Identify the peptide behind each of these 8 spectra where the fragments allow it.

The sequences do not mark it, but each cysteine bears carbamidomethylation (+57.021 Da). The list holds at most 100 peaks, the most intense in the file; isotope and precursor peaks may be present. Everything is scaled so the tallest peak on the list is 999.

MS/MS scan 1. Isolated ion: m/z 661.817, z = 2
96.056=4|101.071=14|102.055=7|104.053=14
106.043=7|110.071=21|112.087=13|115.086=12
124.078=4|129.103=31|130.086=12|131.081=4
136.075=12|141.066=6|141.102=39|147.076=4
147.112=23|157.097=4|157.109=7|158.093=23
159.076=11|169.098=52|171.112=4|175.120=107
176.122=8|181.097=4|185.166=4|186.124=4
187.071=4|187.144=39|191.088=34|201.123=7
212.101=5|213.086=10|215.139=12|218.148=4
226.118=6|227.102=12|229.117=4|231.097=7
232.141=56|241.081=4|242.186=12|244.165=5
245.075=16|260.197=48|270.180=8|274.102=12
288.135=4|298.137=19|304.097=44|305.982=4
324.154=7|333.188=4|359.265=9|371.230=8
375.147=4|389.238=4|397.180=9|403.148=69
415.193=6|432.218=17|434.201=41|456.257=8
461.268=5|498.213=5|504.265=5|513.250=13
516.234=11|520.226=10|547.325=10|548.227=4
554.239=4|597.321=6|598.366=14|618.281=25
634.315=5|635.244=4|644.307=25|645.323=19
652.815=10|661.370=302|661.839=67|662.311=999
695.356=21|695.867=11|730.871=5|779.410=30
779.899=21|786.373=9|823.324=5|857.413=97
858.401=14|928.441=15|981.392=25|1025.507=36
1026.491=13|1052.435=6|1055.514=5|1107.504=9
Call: APEPAPDAGGVEGR [0.99]
Marked peaks:
mz,ion
175.120,y1
232.141,y2
645.323,y7
857.413,y9
928.441,y10
1025.507,y11
513.250,y11++
169.098,b2
298.137,b3
157.109,y1-H2O
158.093,y1-NH3
141.102,a2
652.815,p-H2O++
324.154,internal-PEP
102.055,immonium E
112.087,immonium R-NH3
176.122,y1 isotope

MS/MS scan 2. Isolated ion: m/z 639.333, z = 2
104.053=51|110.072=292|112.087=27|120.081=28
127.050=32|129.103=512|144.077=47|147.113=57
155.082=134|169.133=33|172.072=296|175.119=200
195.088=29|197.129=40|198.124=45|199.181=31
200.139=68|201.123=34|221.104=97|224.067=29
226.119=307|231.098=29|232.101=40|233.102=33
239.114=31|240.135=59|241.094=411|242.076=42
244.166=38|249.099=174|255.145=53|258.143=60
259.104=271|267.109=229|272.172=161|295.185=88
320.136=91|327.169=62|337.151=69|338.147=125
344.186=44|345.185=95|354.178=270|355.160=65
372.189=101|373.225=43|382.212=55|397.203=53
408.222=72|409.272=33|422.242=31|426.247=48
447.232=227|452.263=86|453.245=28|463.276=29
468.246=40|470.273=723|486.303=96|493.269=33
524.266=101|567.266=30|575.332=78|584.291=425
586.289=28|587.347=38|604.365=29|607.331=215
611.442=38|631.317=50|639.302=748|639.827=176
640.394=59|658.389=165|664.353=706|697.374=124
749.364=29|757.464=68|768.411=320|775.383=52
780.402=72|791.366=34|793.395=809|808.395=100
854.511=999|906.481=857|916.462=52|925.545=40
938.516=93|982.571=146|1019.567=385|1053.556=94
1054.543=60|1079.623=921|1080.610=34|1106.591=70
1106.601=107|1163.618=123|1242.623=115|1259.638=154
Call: NGSLLEGHPTPR [0.99]
Marked peaks:
mz,ion
175.119,y1
272.172,y2
470.273,y4
607.331,y5
664.353,y6
793.395,y7
397.203,y7++
906.481,y8
1019.567,y9
1106.591,y10
1163.618,y11
172.072,b2
259.104,b3
372.189,b4
808.395,b8
255.145,y2-NH3
452.263,y4-H2O
453.245,y4-NH3
775.383,y7-H2O
241.094,b3-H2O
242.076,b3-NH3
354.178,b4-H2O
355.160,b4-NH3
468.246,b5-NH3
791.366,b8-NH3
144.077,a2
780.402,a8
195.088,internal-GH
201.123,internal-SL
110.072,immonium H
112.087,immonium R-NH3

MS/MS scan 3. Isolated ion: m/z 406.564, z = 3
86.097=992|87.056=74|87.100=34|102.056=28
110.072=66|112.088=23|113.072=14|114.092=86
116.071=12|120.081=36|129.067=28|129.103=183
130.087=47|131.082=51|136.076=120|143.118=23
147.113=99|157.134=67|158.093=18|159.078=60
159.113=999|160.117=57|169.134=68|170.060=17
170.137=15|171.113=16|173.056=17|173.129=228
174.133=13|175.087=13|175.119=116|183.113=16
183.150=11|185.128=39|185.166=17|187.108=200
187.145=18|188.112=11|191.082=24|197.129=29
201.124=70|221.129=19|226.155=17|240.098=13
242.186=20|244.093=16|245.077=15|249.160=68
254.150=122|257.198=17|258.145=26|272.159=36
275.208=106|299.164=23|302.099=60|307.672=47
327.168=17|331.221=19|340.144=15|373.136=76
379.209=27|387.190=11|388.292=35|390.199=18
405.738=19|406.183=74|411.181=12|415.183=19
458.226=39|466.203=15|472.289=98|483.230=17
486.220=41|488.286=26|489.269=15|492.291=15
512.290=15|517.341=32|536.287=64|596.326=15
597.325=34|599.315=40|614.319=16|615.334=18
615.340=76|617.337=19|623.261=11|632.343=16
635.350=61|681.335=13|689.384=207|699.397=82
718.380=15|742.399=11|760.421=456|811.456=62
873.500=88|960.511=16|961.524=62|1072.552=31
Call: SVASIAGDEIKK [0.99]
Marked peaks:
mz,ion
147.113,y1
275.208,y2
388.292,y3
517.341,y4
689.384,y6
760.421,y7
873.500,y8
187.108,b2
258.145,b3
536.287,b11++
129.103,y1-H2O
130.087,y1-NH3
257.198,y2-H2O
615.334,y5-NH3
327.168,b4-H2O
159.113,a2
129.067,internal-AG
131.082,internal-AS-CO
143.118,internal-VA-CO
157.134,internal-IA-CO
159.078,internal-AS
171.113,internal-VA
173.056,internal-GD
173.129,internal-SI-CO
183.113,internal-SI-H2O
185.128,internal-IA
201.124,internal-SI
242.186,internal-IK
244.093,internal-AGD
245.077,internal-DE
254.150,internal-ASI-H2O
272.159,internal-ASI
302.099,internal-GDE
373.136,internal-AGDE
415.183,internal-GDEI
86.097,immonium L/I
102.056,immonium E
87.100,immonium L/I isotope
160.117,a2 isotope
174.133,internal-SI-CO isotope
188.112,b2 isotope

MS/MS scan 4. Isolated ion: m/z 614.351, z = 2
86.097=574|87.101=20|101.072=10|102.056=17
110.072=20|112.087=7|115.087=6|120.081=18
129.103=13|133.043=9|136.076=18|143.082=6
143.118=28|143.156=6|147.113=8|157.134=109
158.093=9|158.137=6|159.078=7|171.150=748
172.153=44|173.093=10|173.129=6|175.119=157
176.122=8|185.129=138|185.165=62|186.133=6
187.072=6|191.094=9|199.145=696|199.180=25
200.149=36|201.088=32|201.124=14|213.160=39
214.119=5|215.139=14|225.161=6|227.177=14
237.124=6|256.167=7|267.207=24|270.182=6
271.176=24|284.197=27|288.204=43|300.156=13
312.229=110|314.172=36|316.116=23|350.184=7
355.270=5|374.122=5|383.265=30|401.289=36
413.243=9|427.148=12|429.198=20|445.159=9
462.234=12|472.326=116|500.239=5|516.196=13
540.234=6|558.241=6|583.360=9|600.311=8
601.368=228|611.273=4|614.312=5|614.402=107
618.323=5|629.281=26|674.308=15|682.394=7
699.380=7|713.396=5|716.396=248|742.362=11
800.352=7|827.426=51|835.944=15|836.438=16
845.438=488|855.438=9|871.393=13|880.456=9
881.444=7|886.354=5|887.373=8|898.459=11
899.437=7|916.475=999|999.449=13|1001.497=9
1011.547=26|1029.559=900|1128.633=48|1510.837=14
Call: VVIAEDEALIR [0.99]
Marked peaks:
mz,ion
175.119,y1
288.204,y2
401.289,y3
472.326,y4
601.368,y5
716.396,y6
845.438,y7
916.475,y8
1029.559,y9
1128.633,y10
199.145,b2
312.229,b3
383.265,b4
158.093,y1-NH3
271.176,y2-NH3
583.360,y5-H2O
350.184,y6-NH3++
898.459,y8-H2O
1011.547,y9-H2O
171.150,a2
355.270,a4
157.134,internal-IA-CO
173.093,internal-AE-CO
185.129,internal-IA
185.165,internal-VI-CO
199.180,internal-LI-CO
201.088,internal-AE
213.160,internal-VI
227.177,internal-LI
284.197,internal-VIA
314.172,internal-IAE
316.116,internal-AED
374.122,internal-EDE
413.243,internal-VIAE
429.198,internal-IAED
445.159,internal-AEDE
86.097,immonium L/I
102.056,immonium E
112.087,immonium R-NH3
87.101,immonium L/I isotope
158.137,internal-IA-CO isotope
172.153,a2 isotope
176.122,y1 isotope
186.133,internal-IA isotope
200.149,b2 isotope

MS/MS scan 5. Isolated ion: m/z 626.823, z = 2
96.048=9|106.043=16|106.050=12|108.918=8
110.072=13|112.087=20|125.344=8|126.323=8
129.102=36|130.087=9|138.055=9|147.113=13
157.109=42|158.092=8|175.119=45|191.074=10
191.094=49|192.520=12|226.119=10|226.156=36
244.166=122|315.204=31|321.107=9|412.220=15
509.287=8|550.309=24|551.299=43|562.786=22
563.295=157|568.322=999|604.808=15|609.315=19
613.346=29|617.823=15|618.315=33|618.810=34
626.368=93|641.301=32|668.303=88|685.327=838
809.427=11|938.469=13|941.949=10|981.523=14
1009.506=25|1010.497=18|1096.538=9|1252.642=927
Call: RQTPSDPPAAGR [0.60]
Marked peaks:
mz,ion
175.119,y1
568.322,y6
1096.538,y11
685.327,b6
157.109,y1-H2O
158.092,y1-NH3
551.299,y6-NH3
668.303,b6-NH3
617.823,p-H2O++
618.315,p-NH3++
1252.642,p
112.087,immonium R-NH3

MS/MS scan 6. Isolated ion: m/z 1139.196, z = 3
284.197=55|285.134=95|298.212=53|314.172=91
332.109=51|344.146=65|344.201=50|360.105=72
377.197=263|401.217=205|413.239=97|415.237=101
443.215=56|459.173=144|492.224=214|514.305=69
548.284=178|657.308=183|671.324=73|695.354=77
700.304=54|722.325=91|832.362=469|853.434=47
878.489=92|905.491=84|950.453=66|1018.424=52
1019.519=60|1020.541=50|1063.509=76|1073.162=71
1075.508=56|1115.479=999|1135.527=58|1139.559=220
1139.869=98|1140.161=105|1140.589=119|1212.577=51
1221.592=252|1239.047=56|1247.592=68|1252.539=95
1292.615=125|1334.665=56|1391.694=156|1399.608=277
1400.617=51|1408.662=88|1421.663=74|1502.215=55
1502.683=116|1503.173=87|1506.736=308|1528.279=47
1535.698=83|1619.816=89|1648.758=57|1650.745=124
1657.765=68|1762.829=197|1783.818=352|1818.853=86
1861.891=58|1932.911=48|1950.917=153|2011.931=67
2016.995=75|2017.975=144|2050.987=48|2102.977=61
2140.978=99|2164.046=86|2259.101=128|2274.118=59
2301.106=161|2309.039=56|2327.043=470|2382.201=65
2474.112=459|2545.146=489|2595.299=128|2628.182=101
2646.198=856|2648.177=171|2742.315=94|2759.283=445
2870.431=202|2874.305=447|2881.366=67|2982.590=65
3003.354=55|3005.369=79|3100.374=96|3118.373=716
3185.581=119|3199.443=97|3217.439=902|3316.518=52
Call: VVVDEDITAFGEELDRLDFHPGEPGADDAMR [0.99]
Marked peaks:
mz,ion
377.197,y3
492.224,y4
832.362,y8
1018.424,y10
1115.479,y11
1252.539,y12
1399.608,y13
700.304,y13++
1783.818,y16
2011.931,y18
2140.978,y19
2327.043,y21
2474.112,y22
2545.146,y23
2646.198,y24
2759.283,y25
2874.305,y26
3003.354,y27
3118.373,y28
3217.439,y29
3316.518,y30
298.212,b3
413.239,b4
657.308,b6
2016.995,b18
2164.046,b19
2301.106,b20
1292.615,b23++
2309.039,y21-H2O
2628.182,y24-H2O
3100.374,y28-H2O
3199.443,y29-H2O
853.434,b8-H2O
285.134,internal-FH
314.172,internal-VVD
344.146,internal-VDE
360.105,internal-DED
443.215,internal-VVDE
459.173,internal-VDED
1400.617,y13 isotope

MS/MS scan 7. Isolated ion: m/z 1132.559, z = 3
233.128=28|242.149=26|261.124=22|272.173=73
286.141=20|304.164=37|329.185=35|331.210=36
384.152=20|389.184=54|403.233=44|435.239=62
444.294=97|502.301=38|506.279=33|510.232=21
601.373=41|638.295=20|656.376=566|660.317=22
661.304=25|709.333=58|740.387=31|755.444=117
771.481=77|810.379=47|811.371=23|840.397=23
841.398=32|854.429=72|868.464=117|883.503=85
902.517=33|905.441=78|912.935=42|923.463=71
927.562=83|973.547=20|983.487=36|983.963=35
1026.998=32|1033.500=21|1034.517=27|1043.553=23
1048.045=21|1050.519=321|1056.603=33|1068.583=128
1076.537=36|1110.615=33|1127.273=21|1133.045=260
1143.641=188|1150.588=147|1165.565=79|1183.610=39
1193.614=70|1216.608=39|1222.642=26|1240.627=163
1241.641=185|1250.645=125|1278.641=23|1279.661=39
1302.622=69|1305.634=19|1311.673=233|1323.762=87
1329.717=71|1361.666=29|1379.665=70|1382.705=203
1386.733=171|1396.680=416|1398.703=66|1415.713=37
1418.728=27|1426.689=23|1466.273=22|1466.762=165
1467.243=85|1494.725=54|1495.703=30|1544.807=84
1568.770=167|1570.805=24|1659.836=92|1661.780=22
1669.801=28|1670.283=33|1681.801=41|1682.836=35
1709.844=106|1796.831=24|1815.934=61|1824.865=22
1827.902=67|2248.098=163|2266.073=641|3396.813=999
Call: GHVDTQATLQVQGTDYIWAAGDNAQVPDLVGR [0.99]
Marked peaks:
mz,ion
331.210,y3
444.294,y4
656.376,y6
755.444,y7
883.503,y8
1068.583,y10
1183.610,y11
1240.627,y12
1311.673,y13
1382.705,y14
1568.770,y15
510.232,b5
638.295,b6
709.333,b7
810.379,b8
923.463,b9
1150.588,b11
1278.641,b12
1827.902,b17
1050.519,y20-H2O++
905.441,b9-H2O
1033.500,b10-H2O
1361.666,b26-H2O++
1241.641,y12 isotope

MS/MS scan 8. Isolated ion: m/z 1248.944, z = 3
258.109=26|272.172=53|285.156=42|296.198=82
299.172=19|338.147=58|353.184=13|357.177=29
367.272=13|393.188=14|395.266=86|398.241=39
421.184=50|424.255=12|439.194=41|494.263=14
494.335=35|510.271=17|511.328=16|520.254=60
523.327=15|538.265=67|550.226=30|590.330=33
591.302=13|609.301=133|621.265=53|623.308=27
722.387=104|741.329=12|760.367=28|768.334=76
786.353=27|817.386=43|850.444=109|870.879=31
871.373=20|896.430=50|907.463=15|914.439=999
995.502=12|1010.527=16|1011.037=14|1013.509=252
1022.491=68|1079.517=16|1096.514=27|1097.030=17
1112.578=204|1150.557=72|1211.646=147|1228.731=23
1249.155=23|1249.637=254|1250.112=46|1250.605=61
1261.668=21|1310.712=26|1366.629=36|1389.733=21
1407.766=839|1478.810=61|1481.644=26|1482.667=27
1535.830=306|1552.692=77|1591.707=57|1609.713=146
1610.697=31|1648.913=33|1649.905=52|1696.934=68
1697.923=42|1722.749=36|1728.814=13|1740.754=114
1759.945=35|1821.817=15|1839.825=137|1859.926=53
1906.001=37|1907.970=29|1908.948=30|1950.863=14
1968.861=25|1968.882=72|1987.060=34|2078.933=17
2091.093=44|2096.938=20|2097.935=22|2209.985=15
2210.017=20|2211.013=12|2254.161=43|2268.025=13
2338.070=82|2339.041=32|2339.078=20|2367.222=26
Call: AHETVALQGDGATDDAGMVEQLGAPVVVVPGHEEAFK [0.99]
Marked peaks:
mz,ion
494.263,y4
623.308,y5
760.367,y6
817.386,y7
914.439,y8
1013.509,y9
1112.578,y10
1211.646,y11
1310.712,y12
1407.766,y13
1478.810,y14
1535.830,y15
1648.913,y16
1906.001,y18
338.147,b3
439.194,b4
538.265,b5
609.301,b6
722.387,b7
850.444,b8
907.463,b9
1022.491,b10
1079.517,b11
1150.557,b12
1366.629,b14
1481.644,b15
741.329,b15++
1552.692,b16
1609.713,b17
1740.754,b18
870.879,b18++
1839.825,b19
1968.861,b20
2096.938,b21
2210.017,b22
2338.070,b24
896.430,y8-H2O
995.502,y9-H2O
1759.945,y17-NH3
1987.060,y19-H2O
421.184,b4-H2O
520.254,b5-H2O
768.334,b16-NH3++
1591.707,b17-H2O
1722.749,b18-H2O
1821.817,b19-H2O
1950.863,b20-H2O
2078.933,b21-H2O
1096.514,b22-H2O++
510.271,a5
258.109,internal-EQ
296.198,internal-PVV
299.172,internal-LQG
357.177,internal-VEQ
395.266,internal-PVVV
494.335,internal-PVVVV
550.226,internal-PGHEE
621.265,internal-PGHEEA
871.373,b18++ isotope
1649.905,y16 isotope
2097.935,b21 isotope
2211.013,b22 isotope
2339.078,b24 isotope

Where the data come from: The material is from Streptomyces rimosus subsp. rimosus. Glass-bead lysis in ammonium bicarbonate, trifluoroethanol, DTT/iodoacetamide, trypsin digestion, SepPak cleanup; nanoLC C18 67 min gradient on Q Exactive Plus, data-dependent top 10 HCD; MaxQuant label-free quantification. Proteins were cut into peptides with trypsin. Fragments with a clear isotope pattern were recalculated as singly charged ions.